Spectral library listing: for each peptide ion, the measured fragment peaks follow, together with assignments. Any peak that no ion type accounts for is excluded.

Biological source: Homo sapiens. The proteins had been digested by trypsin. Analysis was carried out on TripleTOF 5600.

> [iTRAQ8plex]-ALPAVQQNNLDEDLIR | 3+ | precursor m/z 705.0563
141.102|5 [internal PA-CO]
169.098|9 [internal PA]
175.122|20 [y1]
228.133|9 [internal VQ]
243.110|3 [internal QN]
257.125|4 [internal QQ]
268.165|4 [internal PAV]
271.178|3 [y2-NH3]
288.200|3 [y2]
305.212|4 [intact tag]
348.252|3 [a1]
376.249|60 [b1]
401.288|17 [y3]
461.337|10 [a2]
489.330|100 [b2]
516.310|8 [y4]
586.383|5 [b3]
627.340|8 [y5-H2O]
629.428|10 [a4]
645.356|18 [y5]
657.425|52 [b4]
756.489|25 [b5]
760.388|22 [y6]
873.460|14 [y7]
884.564|5 [b6]
987.501|9 [y8]
1212.573|4 [y10-NH3]
How sure: 0.99

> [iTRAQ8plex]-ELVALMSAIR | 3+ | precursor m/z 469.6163
158.094|10 [y1-NH3]
175.117|24 [y1]
271.178|12 [y2-NH3]
288.204|5 [y2]
359.243|15 [y3]
434.254|100 [b1]
446.277|59 [y4]
529.320|5 [b2-H2O]
547.339|98 [b2]
577.316|67 [y5]
618.418|16 [a3]
646.404|49 [b3]
717.443|46 [b4]
761.440|30 [y7]
How sure: 0.99

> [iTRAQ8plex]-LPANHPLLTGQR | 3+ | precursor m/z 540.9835
110.072|100 [imm. H]
158.094|10 [y1-NH3]
175.119|33 [y1]
305.212|24 [intact tag]
360.199|8 [y3]
390.297|8 [a1]
392.739|7 [y7++]
418.293|86 [b1]
535.314|5 [p-NH3+++]
574.332|34 [y5]
586.381|14 [b3]
687.414|18 [y6]
700.431|40 [b4]
784.465|93 [y7]
809.489|5 [a5]
837.487|17 [b5]
How sure: 0.90

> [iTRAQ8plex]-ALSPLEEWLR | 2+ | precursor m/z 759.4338
159.094|6 [imm. W]
175.116|10 [y1]
340.189|3 [internal PLE]
376.253|21 [b1]
469.227|4 [internal PLEE]
474.282|6 [y3]
489.333|3 [b2]
558.363|8 [b3-H2O]
576.371|4 [b3]
942.500|11 [y7]
1029.557|3 [y8]
1142.616|6 [y9]
1517.861|100 [p]
How sure: 0.99